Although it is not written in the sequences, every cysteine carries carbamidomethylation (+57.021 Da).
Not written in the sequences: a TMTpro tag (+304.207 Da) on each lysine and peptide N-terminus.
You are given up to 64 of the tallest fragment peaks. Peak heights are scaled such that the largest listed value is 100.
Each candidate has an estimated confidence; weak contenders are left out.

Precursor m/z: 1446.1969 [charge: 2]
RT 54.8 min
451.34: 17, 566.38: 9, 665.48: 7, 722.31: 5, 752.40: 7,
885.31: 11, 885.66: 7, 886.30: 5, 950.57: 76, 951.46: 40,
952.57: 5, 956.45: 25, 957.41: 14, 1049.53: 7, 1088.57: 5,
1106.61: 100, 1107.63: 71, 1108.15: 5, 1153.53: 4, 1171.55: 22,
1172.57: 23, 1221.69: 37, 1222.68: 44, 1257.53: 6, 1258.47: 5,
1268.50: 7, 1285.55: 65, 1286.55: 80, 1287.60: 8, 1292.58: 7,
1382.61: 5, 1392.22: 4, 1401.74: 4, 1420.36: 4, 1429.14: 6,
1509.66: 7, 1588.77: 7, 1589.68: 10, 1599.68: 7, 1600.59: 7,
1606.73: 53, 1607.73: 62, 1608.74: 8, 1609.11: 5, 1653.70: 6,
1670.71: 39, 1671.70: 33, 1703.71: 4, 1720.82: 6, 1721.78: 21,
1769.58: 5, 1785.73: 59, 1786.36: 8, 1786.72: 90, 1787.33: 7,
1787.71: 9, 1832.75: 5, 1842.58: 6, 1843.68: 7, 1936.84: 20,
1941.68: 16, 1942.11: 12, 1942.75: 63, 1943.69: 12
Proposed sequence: CEQYASQNPGCAN[Deamidated]GVPTSVDK - 99%
PTMs: deamidation on N13; Theoretical neutral mass: 2890.3723 Da; Precursor error: +2.4 ppm; Matched intensity: 64%; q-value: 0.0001; Precursor neutral mass: 2890.379 Da
Peak identities:
- 451.34: y_1
- 566.38: y_2
- 665.48: y_3
- 752.40: y_4
- 950.57: y_6
- 1049.53: y_7
- 1106.61: y_8
- 1221.69: y_9
- 1292.58: y_10
- 1509.66: y_12
- 1606.73: y_13
- 1720.82: y_14
- 722.31: b_3
- 885.31: b_4
- 956.45: b_5
- 1171.55: b_7
- 1285.55: b_8
- 1382.61: b_9
- 1599.68: b_11
- 1670.71: b_12
- 1785.73: b_13
- 1941.68: b_15
- 1088.57: y_8-H2O
- 1588.77: y_13-H2O
- 1589.68: y_13-NH3
- 1153.53: b_7-H2O
- 1268.50: b_8-NH3
- 1653.70: b_12-NH3
- 1257.53: a_8
- 951.46: y_6 isotope
- 957.41: b_5 isotope
- 1107.63: y_8 isotope
- 1600.59: b_11 isotope
- 1607.73: y_13 isotope
- 1671.70: b_12 isotope

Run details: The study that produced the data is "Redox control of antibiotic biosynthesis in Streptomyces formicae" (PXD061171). The material is from Streptomyces formicae. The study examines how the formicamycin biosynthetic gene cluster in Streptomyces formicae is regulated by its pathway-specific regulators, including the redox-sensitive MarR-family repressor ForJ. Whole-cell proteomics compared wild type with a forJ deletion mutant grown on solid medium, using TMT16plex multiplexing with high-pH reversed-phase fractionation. Sample conditions: material: whole-cell biomass; medium: SFM agar; time: 5 days growth. The peptides come from proteins digested with trypsin. Note that the data were acquired on Orbitrap Eclipse with CID fragmentation. The fragment scans are low resolution (about ±0.5 m/z).